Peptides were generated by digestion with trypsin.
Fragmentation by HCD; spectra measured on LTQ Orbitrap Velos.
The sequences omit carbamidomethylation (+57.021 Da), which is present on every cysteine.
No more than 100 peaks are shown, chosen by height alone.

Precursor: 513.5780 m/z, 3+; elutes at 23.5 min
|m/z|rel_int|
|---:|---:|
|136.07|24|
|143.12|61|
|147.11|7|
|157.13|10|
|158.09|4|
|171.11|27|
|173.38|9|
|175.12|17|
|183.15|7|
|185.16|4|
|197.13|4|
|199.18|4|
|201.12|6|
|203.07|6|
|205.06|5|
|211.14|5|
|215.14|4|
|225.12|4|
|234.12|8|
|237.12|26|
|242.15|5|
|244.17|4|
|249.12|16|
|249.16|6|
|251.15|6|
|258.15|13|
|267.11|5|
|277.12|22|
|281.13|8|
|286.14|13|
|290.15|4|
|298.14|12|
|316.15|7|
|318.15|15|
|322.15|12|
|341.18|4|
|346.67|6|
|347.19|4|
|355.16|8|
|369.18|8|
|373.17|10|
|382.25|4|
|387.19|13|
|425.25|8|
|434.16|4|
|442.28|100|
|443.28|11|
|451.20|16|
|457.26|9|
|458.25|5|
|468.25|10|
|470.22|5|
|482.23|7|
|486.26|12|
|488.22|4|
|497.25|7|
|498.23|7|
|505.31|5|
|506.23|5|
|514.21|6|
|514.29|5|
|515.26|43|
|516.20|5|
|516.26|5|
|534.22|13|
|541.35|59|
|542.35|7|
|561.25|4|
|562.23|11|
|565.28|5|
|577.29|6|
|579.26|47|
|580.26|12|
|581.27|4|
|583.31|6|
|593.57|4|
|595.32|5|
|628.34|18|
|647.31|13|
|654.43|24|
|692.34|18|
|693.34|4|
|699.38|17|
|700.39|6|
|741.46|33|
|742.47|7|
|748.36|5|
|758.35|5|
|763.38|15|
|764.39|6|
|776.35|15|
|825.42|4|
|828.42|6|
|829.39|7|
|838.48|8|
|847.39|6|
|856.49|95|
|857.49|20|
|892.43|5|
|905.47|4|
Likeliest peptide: M[Oxidation]GLSEIEAIQEM[Oxidation]R - 99%
Chemical formula: C62H107N17O24S2
Intensity explained: 30%
Bonds covered: 10 of 12
Stretches of unproven order: M1-G2, S4-E5
Ion assignments: 175.12 (y1), 322.15 (y2), 451.20 (y3), 579.26 (y4), 692.34 (y5), 346.67 (y5^2), 763.38 (y6), 205.06 (b2), 318.15 (b3), 534.22 (b5), 647.31 (b6), 776.35 (b7), 847.39 (b8), 158.09 (y1-NH3), 258.15 (y2-CH4SO), 515.26 (y4-CH4SO), 561.25 (y4-H2O), 562.23 (y4-NH3), 281.13 (y4-H2O^2), 628.34 (y5-CH4SO), 699.38 (y6-CH4SO), 828.42 (y7-CH4SO), 341.18 (b4-CH4SO), 470.22 (b5-CH4SO), 758.35 (b7-H2O), 290.15 (a3), 506.23 (a5), 748.36 (a7), 516.26 (y4-CH4SO isotope), 580.26 (y4 isotope), 700.39 (y6-CH4SO isotope)
Looks chimeric with: AVDSLVPIGR [z=2] - 171.11 (b2), 286.14 (b3), 373.17 (b4), 442.28 (y4), 486.26 (b5), 541.35 (y5), 654.43 (y6), 741.46 (y7), 856.49 (y8)